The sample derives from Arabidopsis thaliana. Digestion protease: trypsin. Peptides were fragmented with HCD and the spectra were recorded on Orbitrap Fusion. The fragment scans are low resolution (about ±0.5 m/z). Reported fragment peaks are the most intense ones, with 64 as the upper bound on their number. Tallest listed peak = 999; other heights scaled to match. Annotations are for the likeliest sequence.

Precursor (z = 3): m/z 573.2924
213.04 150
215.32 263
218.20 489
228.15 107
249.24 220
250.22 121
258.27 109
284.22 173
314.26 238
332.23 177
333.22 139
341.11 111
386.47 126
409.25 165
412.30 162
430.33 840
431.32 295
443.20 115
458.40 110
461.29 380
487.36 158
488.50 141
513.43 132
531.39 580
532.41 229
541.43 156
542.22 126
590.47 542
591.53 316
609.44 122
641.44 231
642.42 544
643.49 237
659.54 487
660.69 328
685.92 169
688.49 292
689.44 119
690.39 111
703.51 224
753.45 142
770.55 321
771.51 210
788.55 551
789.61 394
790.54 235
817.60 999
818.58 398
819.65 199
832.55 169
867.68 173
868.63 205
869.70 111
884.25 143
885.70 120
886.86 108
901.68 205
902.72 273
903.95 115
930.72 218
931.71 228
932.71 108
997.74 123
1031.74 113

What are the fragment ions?
218.20 y2 +AK; 430.33 y4 +PD; 531.39 y5 +T; 659.54 y6 +Q; 788.55 y7 +E; 901.68 y8 +L; 228.15 b2 +KV; 688.49 b6; 817.60 b7 +E; 409.25 b7^2+; 930.72 b8 +L; 513.43 y5-18; 641.44 y6-18; 541.43 b5-18; 412.30 b4 or y4-18; 431.32 y4 13C; 532.41 y5 13C; 689.44 b6 13C; 818.58 b7 13C

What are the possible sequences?
KVPSFEELEQTPDAK [very high, 99%]

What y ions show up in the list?
y2, y4, y5, y6, y7 and y8.

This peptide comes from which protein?
Phosphoserine aminotransferase 1, chloroplastic (PSAT1, Q96255), residues 198 to 212; the same sequence is also encoded elsewhere (other genes: 1).